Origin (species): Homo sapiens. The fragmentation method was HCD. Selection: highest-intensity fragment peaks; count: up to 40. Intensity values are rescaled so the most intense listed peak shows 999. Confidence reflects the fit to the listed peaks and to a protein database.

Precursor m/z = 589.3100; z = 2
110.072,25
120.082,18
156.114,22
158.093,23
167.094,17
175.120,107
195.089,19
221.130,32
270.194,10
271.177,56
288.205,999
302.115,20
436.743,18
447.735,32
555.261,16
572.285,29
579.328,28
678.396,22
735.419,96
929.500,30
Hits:
  TFGHGVFSGLR, probability 0.99
Modifications: none; Molecular formula: C54H80N16O14; Monoisotopic mass: 1176.6040 Da; Precursor error: +1.2 ppm; Bond coverage: 7 of 10; Source protein: Amine oxidase [copper-containing] 2 (AOC2, O75106); Taxon: Homo sapiens; Observed mass: 1176.605 Da; Order not fixed by the main ion series: T1-F2, F7-G9
Matched peaks:
110.072,25 imm(H)
120.082,18 imm(F)
156.114,22 unassigned
158.093,23 y1-NH3
167.094,17 internal-GH-CO
175.120,107 y1
195.089,19 internal-GH
221.130,32 a2
270.194,10 y2-H2O
271.177,56 y2-NH3
288.205,999 y2
302.115,20 unassigned
436.743,18 y8^2+
447.735,32 unassigned
555.261,16 unassigned
572.285,29 unassigned
579.328,28 y5
678.396,22 y6
735.419,96 y7
929.500,30 y9